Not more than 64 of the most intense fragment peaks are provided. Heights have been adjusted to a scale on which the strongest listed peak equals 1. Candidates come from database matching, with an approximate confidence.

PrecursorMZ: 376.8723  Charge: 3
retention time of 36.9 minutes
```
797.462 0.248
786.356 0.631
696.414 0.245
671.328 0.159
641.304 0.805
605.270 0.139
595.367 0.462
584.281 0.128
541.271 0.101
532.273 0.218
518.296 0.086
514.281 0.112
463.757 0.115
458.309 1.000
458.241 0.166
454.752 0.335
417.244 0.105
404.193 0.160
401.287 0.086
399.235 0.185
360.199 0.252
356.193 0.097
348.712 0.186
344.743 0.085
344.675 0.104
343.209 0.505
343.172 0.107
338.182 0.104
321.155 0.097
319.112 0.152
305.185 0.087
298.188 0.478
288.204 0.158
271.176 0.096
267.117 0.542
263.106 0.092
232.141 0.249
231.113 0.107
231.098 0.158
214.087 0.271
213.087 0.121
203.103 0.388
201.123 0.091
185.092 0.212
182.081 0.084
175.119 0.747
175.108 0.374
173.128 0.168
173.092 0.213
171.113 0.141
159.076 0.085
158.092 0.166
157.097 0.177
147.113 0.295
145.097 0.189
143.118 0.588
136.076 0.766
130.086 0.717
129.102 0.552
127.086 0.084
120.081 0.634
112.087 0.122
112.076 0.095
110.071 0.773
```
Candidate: TTETTHGIIR (prob. 0.99)
Mods: none
Calculated mass: 1127.5935 Da
Precursor mass error: +1.4 ppm
Backbone bonds with an ion: 9 of 9
Termini: one end was not made by the enzyme
Stretches of unproven order: none
Fragment matches:
| m/z | ion |
|---|---|
| 110.071 | H immonium |
| 112.087 | R-NH3 immonium |
| 158.092 | y1-NH3 |
| 175.108 | a2 |
| 175.119 | y1 |
| 185.092 | b2-H2O |
| 203.103 | b2 |
| 271.176 | y2-NH3 |
| 288.204 | y2 |
| 298.188 | y5++ |
| 348.712 | y6++ |
| 399.235 | y7++ |
| 401.287 | y3 |
| 454.752 | y8-H2O++ |
| 458.309 | y4 |
| 463.757 | y8++ |
| 514.281 | y9++ |
| 595.367 | y5 |
| 696.414 | y6 |
| 797.462 | y7 |

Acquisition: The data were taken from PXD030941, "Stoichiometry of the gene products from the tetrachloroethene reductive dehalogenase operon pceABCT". Sample source (organism): Dehalobacter restrictus. Enzyme: trypsin. Instrument = Orbitrap Exploris 480; fragmentation = HCD.